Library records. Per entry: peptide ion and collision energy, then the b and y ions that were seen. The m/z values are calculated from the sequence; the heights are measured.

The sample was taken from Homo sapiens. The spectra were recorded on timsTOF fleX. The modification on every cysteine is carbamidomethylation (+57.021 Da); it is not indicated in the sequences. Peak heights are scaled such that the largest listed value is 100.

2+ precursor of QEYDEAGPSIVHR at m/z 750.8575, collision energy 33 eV
312.178	90	y(2)
411.246	48	y(3)
524.330	100	y(4)
611.362	65	y(5)
708.415	44	y(6)
765.437	65	y(7)
977.385	67	b(9)
1326.596	38	b(12)

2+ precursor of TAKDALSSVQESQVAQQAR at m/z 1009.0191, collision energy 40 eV
573.310	100	y(5)
800.437	46	y(7)
1016.512	42	y(9)
1144.571	70	y(10)
1243.639	44	y(11)
1601.824	59	y(15)

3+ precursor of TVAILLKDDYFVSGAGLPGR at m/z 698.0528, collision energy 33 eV
329.193	56	y(3)
407.233	22	y(9)(2+)
442.277	96	y(4)
498.329	24	b(5)
499.299	64	y(5)
566.816	49	b(10)(2+)
570.336	68	y(6)
627.357	45	y(7)
640.350	84	b(11)(2+)
714.389	91	y(8)
733.401	99	b(13)(2+)
741.373	75	y(14)(2+)
813.458	45	y(9)
1132.625	100	b(10)
1279.693	39	b(11)

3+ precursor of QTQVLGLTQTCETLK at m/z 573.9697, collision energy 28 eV
440.216	42	y(7)(2+)
457.241	36	b(4)
490.740	52	y(8)(2+)
570.325	38	b(5)
627.346	74	b(6)
632.334	54	y(11)(2+)
650.318	40	y(5)
740.430	89	b(7)
751.365	100	y(6)
841.478	69	b(8)
879.424	41	y(7)
980.472	44	y(8)

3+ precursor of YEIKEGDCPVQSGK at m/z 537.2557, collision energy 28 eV
291.166	14	y(3)
293.113	25	b(2)
308.177	29	y(6)(2+)
332.171	7	b(5)(2+)
388.192	12	y(7)(2+)
406.197	7	b(3)
418.195	19	b(7)(2+)
419.225	48	y(4)
445.705	10	y(8)(2+)
474.216	5	y(9)(2+)
498.211	10	b(8)(2+)
518.293	25	y(5)
534.292	1	b(4)
538.737	1	y(10)(2+)
546.737	9	b(9)(2+)
596.271	6	b(10)(2+)
602.785	64	y(11)(2+)
615.346	77	y(6)
659.327	100	y(12)(2+)
660.300	7	b(11)(2+)
663.335	6	b(5)
703.816	7	b(12)(2+)
720.356	11	b(6)
723.848	78	y(13)(2+)
732.327	10	b(13)(2+)
775.377	15	y(7)
835.383	25	b(7)
890.404	6	y(8)
947.425	10	y(9)
995.414	18	b(8)
1076.468	17	y(10)
1092.467	5	b(9)
1191.535	7	b(10)
1204.563	3	y(11)
1319.594	1	b(11)

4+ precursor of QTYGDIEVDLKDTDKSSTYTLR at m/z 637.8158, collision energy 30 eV
288.203	16	y(2)
389.251	37	y(3)
450.198	27	b(4)
478.264	36	y(8)(2+)
552.314	21	y(4)
565.225	22	b(5)
586.301	50	y(10)(2+)
631.817	32	b(11)(2+)
643.815	100	y(11)(2+)
653.362	80	y(5)
678.309	50	b(6)
707.862	27	y(12)(2+)
740.394	30	y(6)
764.404	38	y(13)(2+)
797.368	35	b(14)(2+)
807.352	21	b(7)
821.918	70	y(14)(2+)
827.426	86	y(7)
871.452	76	y(15)(2+)
935.973	38	y(16)(2+)
955.521	14	y(8)
992.515	40	y(17)(2+)
1021.447	24	b(9)
1070.548	13	y(9)
1078.540	27	y(19)(2+)
1134.531	34	b(10)
1160.071	16	y(20)(2+)
1171.595	22	y(10)
1286.622	24	y(11)

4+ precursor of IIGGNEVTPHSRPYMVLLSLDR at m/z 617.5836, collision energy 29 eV
227.175	80	b(2)
490.262	61	y(4)
584.304	57	b(6)
603.346	20	y(5)
683.372	52	b(7)
716.430	45	y(6)
725.398	19	y(12)(2+)
784.420	36	b(8)
815.499	18	y(7)
842.454	72	y(14)(2+)
892.977	100	y(15)(2+)
942.512	29	y(16)(2+)
946.539	33	y(8)
1206.655	16	y(10)

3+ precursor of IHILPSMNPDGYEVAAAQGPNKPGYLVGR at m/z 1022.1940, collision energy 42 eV
364.234	38	b(3)
444.293	100	y(4)
477.318	57	b(4)
761.430	75	y(7)
1137.069	41	y(22)(2+)
1202.589	31	y(23)(2+)
1294.632	67	y(25)(2+)
1351.174	73	y(26)(2+)
1407.716	54	y(27)(2+)

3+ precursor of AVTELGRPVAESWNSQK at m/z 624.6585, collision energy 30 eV
272.160	10	b(3)
375.182	12	y(6)(2+)
401.203	13	b(4)
412.735	13	b(8)(2+)
476.246	11	y(4)
497.788	8	b(10)(2+)
514.287	12	b(5)
573.283	8	y(10)(2+)
662.326	6	y(5)
679.844	7	y(12)(2+)
727.410	6	b(7)
736.386	68	y(13)(2+)
749.358	12	y(6)
800.908	21	y(14)(2+)
824.462	8	b(8)
851.431	100	y(15)(2+)
878.400	15	y(7)
900.966	12	y(16)(2+)
923.531	5	b(9)
949.437	17	y(8)
994.568	11	b(10)
1145.559	8	y(10)
1210.643	8	b(12)

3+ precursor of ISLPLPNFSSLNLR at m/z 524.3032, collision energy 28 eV
314.207	86	b(3)
402.246	34	y(3)
515.330	34	y(4)
524.283	65	y(9)(2+)
524.344	55	b(5)
602.362	86	y(5)
621.397	33	b(6)
629.351	68	y(11)(2+)
689.394	100	y(6)
735.440	17	b(7)
836.462	45	y(7)
950.505	29	y(8)
1047.558	31	y(9)
1160.642	18	y(10)

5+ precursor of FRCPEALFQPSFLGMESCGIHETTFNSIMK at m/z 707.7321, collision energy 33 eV
304.177	30	b(2)
345.655	46	b(5)(2+)
381.174	19	b(6)(2+)
437.716	60	b(7)(2+)
464.207	40	b(3)
511.250	35	b(8)(2+)
561.260	39	b(4)
575.279	44	b(9)(2+)
604.292	35	y(10)(2+)
660.834	45	y(11)(2+)
667.322	43	b(11)(2+)
690.303	45	b(5)
739.381	20	y(6)
740.856	28	b(12)(2+)
761.340	100	b(6)
769.361	42	y(13)(2+)
812.877	50	y(14)(2+)
825.909	56	b(14)(2+)
840.428	21	y(7)
874.424	25	b(7)
877.398	43	y(15)(2+)
891.429	17	b(15)(2+)
941.476	5	y(8)
942.918	69	y(16)(2+)
971.429	97	y(17)(2+)
1021.492	43	b(8)
1027.971	25	y(18)(2+)
1070.519	17	y(9)
1101.505	55	y(19)(2+)
1145.021	19	y(20)(2+)
1149.551	26	b(9)
1193.547	33	y(21)(2+)
1207.578	14	y(10)
1320.662	24	y(11)

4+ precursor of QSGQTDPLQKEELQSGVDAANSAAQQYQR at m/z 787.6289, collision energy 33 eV
303.178	33	y(2)
361.683	62	y(5)(2+)
432.720	56	y(7)(2+)
466.241	41	y(3)
533.257	20	y(9)(2+)
594.299	39	y(4)
617.253	22	b(6)
671.318	24	b(12)(2+)
714.305	22	b(7)
722.358	75	y(5)
727.860	37	b(13)(2+)
783.369	76	y(15)(2+)
793.395	97	y(6)
827.389	38	b(8)
835.405	100	b(15)(2+)
847.398	57	y(16)(2+)
864.432	16	y(7)
913.450	33	b(17)(2+)
951.464	41	y(8)
955.448	48	b(9)
970.963	31	b(18)(2+)
1006.482	28	b(19)(2+)
1032.983	17	y(19)(2+)
1042.000	30	b(20)(2+)
1065.507	46	y(9)
1099.022	24	b(21)(2+)
1136.544	22	y(10)
1142.538	24	b(22)(2+)
1178.057	23	b(23)(2+)
1322.608	18	y(12)
1323.641	13	y(24)(2+)
1565.730	6	y(15)

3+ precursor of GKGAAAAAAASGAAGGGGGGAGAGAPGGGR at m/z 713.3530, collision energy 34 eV
443.236	25	y(5)
499.742	42	y(14)(2+)
527.294	86	b(7)
571.295	59	y(7)
592.282	80	y(17)(2+)
598.331	60	b(8)
642.332	72	y(8)
699.353	49	y(9)
827.412	37	y(11)
941.455	44	y(13)
955.496	100	b(13)
1112.519	27	y(16)